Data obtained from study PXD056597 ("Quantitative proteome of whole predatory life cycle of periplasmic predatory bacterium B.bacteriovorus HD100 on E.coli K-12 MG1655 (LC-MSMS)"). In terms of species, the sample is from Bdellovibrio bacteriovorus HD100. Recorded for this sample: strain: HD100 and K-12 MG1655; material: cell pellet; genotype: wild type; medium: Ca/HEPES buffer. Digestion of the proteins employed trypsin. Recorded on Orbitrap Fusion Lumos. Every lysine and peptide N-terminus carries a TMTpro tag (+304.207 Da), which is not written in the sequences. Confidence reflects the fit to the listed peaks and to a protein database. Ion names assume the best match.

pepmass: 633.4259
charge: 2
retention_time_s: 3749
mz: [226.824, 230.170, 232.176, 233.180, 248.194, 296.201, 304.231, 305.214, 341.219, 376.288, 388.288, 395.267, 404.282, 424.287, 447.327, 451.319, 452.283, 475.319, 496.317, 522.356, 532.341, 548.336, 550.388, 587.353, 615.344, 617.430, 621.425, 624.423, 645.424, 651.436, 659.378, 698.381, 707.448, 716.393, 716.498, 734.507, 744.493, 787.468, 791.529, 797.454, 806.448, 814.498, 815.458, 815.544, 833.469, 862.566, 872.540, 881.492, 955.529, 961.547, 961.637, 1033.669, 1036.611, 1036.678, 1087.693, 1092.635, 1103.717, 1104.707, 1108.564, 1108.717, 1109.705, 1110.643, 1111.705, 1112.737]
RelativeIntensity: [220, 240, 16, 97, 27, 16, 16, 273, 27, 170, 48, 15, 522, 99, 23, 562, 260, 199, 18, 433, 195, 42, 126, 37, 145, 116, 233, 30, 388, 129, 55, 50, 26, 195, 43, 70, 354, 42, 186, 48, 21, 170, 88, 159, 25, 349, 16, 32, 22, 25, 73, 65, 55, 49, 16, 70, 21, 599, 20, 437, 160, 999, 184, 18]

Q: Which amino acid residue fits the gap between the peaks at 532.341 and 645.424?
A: The distance between the peaks is 113.083, which fits the residue mass of leucine or isoleucine (L/I), 113.084.

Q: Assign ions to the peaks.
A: 451.319: y1 +K; 522.356: y2 +A; 621.425: y3 +V; 734.507: y4 +L; 791.529: y5 +G; 862.566: y6 +A; 404.282: b1 +V; 475.319: b2 +A; 532.341: b3 +G; 645.424: b4 +L; 744.493: b5 +V; 716.498: y4-H2O; 376.288: a1; 447.327: a2; 617.430: a4; 624.423: precursor-H2O²⁺; 341.219: int(AGLV); 305.214: cleaved tag

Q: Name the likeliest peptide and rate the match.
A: VAGLVAK
Confidence: 99%